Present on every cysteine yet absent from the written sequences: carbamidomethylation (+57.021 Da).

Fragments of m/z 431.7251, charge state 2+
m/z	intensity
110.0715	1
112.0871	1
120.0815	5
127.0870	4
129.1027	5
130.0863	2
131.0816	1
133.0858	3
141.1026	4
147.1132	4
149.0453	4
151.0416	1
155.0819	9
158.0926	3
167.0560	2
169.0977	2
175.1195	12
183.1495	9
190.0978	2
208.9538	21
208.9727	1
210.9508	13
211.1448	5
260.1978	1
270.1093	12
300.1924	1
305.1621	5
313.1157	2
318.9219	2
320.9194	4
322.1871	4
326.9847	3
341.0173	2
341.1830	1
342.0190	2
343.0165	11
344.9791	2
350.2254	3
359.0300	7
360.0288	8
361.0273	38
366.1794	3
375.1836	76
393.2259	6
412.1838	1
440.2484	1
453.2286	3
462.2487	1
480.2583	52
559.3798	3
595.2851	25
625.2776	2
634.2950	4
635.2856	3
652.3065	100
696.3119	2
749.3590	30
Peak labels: 652.31 [y6]; 375.18 [y7^2+]; 480.26 [y4]; 749.36 [y7]; 595.29 [y5]; 175.12 [y1]; 270.11 [internal PGD]; 183.15 [a2]; 155.08 [internal PG]; 393.23 [y3]; 305.16 [y2-NH3]; 211.14 [b2]; 120.08 [F immonium]; 127.09 [internal PG-CO]; 634.30 [y6-H2O]; 322.19 [y2]; 158.09 [y1-NH3]; 635.29 [y6-NH3]; 366.18 [y7-H2O^2+]; 462.25 [y4-H2O]; 112.09 [R-NH3 immonium]
Proposed sequence: LPGDSAFR (99%)
Mods: none | Elemental formula: C38H59N11O12 | Theoretical neutral mass: 861.4345 Da | Intensity explained: 69% | Bond coverage: 7 of 7 | Taxon: Homo sapiens

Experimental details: Taxonomy: Homo sapiens. The spectra were recorded with HCD fragmentation.